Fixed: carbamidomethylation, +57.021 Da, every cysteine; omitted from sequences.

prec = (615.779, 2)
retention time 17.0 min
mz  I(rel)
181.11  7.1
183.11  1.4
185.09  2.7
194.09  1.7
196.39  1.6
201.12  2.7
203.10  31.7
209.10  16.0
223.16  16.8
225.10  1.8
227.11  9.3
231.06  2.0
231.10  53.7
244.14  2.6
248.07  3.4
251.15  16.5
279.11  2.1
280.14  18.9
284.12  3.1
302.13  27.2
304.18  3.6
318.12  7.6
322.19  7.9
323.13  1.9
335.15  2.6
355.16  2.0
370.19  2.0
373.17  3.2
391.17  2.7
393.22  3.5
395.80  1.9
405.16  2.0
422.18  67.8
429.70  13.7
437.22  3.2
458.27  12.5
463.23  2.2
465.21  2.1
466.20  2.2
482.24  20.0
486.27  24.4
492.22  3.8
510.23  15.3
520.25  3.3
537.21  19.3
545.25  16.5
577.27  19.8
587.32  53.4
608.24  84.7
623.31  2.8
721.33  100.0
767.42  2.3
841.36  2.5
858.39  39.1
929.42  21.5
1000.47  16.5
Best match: TEAAHLADSCR
Confidence: 0.99
Could also be: nothing close
Mods: only the fixed ones; Chemical formula: C48H79N17O19S; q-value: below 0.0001; Measured neutral mass: 1229.543 Da
Assigned peaks: internal AH-28 at 181.11, a2 at 203.10, internal AH at 209.10, internal HL-28 at 223.16, b2 at 231.10, internal SC at 248.07, internal HL at 251.15, internal AAH at 280.14, b3-18 at 284.12, b3 at 302.13, y2-17 at 318.12, internal AHL at 322.19, y2 at 335.15, b4-18 at 355.16, b4 at 373.17, internal AAHL at 393.22, y3-17 at 405.16, y3 at 422.18, y7^2 at 429.70, internal HLAD at 437.22, y8^2 at 465.21, a5 at 482.24, b5-18 at 492.22, b5 at 510.23, y4 at 537.21, y5 at 608.24, b6 at 623.31, y6 at 721.33, y7-17 at 841.36, y7 at 858.39, y8 at 929.42, y9 at 1000.47

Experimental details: Sample source (organism): Leishmania mexicana MHOM/GT/2001/U1103. Recorded for this sample: strain: MHOM/GT/2001/U1103 Cas9 T7; material: flagellar skeletons (axonemes) of promastigotes; genotype: parental (Cas9 T7); extract: detergent- and salt-insoluble flagellar skeleton fraction. The protease used was trypsin. Tandem mass spectra were obtained on Q Exactive by means of HCD fragmentation.